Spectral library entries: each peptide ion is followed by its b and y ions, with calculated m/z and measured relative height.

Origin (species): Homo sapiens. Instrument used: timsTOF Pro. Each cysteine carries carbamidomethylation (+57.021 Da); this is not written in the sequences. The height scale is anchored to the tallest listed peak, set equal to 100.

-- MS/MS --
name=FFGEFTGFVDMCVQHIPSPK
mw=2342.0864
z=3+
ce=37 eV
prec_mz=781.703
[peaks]
331.198:80% "y3"
428.250:53% "y4"
541.334:100% "y5"
598.799:88% "y10^2"
628.277:53% "b5"
705.847:67% "y12^2"
779.381:85% "y13^2"
806.452:25% "y7"
858.416:69% "y15^2"
905.520:37% "y8"
931.950:63% "y16^2"
933.414:36% "b8"
996.471:66% "y17^2"
1024.982:49% "y18^2"
1311.618:31% "y11"

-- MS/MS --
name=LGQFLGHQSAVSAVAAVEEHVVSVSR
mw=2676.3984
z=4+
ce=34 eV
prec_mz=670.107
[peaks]
299.171:31% "b3"
377.206:31% "b7^2"
448.251:37% "y4"
547.320:22% "y5"
569.804:33% "b11^2"
606.323:38% "y11^2"
613.320:42% "b12^2"
641.841:100% "y12^2"
646.388:25% "y6"
691.375:27% "y13^2"
770.410:62% "y15^2"
783.447:33% "y7"
855.463:42% "y17^2"
912.490:34% "y8"
963.008:4% "y19^2"
968.495:33% "b9"
1039.532:19% "b10"
1041.532:21% "y9"
1138.600:16% "b11"
1140.601:29% "y10"
1211.638:26% "y11"
1225.632:4% "b12"
1282.675:21% "y12"
1452.781:9% "y14"

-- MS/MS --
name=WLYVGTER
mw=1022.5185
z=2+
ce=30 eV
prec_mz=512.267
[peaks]
405.209:54% "y3"
462.231:54% "y4"
463.234:33% "b3"
561.299:15% "y5"
724.362:100% "y6"
837.446:39% "y7"

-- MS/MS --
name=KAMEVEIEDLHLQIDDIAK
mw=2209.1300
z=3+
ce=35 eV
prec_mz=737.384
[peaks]
331.180:44% "b3"
446.261:31% "y4"
460.222:100% "b4"
561.288:68% "y5"
583.332:85% "y10^2"
640.846:89% "y11^2"
648.319:69% "b11^2"
674.372:26% "y6"
688.333:57% "b6"
704.861:59% "b12^2"
705.367:64% "y12^2"
761.909:48% "y13^2"
768.890:79% "b13^2"
801.417:69% "b7"
802.430:88% "y7"
825.432:62% "b14^2"
826.430:53% "y14^2"
875.965:64% "y15^2"
882.945:72% "b15^2"
915.515:83% "y8"
930.460:69% "b8"
940.459:59% "b16^2"
940.486:76% "y16^2"
997.001:64% "b17^2"
1006.006:51% "y17^2"
1032.520:22% "b18^2"
1041.525:38% "y18^2"
1045.487:53% "b9"
1052.573:51% "y9"
1158.571:59% "b10"
1522.811:62% "y13"

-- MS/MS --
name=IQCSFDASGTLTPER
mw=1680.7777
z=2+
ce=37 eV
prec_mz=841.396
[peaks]
401.214:82% "y3"
402.181:100% "b3"
502.262:75% "y4"
615.346:65% "y5"
751.308:37% "b6"
773.415:60% "y7"
822.345:8% "b7"
860.447:28% "y8"
909.377:20% "b8"
931.484:54% "y9"
966.399:42% "b9"
1046.511:67% "y10"
1067.446:43% "b10"
1193.580:51% "y11"
1280.612:54% "y12"
1440.642:34% "y13"

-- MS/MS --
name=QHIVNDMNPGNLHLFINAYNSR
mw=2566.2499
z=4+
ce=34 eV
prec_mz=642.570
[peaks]
262.151:91% "y2"
266.125:46% "b2"
354.177:53% "b6^2"
376.194:27% "y3"
379.209:92% "b3"
539.257:34% "y4"
592.320:38% "b5"
610.294:28% "y5"
617.820:47% "y10^2"
707.347:52% "b6"
724.337:43% "y6"
735.849:75% "b13^2"
759.894:38% "y13^2"
808.421:100% "y14^2"
837.421:33% "y7"
838.388:52% "b7"
984.490:21% "y8"
1045.497:37% "y18^2"
1097.574:22% "y9"
1234.633:36% "y10"